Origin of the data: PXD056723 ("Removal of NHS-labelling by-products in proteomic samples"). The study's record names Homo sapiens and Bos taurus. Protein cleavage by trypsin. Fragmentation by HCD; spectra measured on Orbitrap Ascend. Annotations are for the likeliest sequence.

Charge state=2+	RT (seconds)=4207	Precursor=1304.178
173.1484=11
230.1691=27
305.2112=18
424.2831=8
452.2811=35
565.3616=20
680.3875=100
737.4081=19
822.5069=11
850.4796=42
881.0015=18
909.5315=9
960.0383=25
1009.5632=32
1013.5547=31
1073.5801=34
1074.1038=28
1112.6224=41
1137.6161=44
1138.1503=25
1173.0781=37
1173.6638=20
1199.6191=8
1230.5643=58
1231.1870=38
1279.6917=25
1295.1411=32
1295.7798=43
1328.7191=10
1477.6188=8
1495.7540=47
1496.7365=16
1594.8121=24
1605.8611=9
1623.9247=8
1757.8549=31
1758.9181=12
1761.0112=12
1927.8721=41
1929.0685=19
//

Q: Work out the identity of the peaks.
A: y9 = 1279.6917 | y11 +SE = 1495.7540 | y12 +V = 1594.8121 | y13 +Y = 1757.8549 | b1 +(+304.21)-F = 452.2811 | b2 +L = 565.3616 | b3 +D = 680.3875 | b4 +G = 737.4081 | b5 +I = 850.4796 | b6 +Y = 1013.5547 | b7 +V = 1112.6224 | b9 +SE = 1328.7191 | b10 +K(+304.21) = 1761.0112 | b10++ = 881.0015 | b11++ +G = 909.5315 | b12++ +T = 960.0383 | b13++ +V = 1009.5632 | b14++ +Q = 1073.5801 | b15++ +Q = 1137.6161 | a1 = 424.2831 | whole tag = 305.2112

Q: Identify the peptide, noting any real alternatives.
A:
1. (+304.21)-FLDGIYVSEK(+304.21)GTVQQADE: very high

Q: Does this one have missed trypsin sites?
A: 1, C-terminal to K10.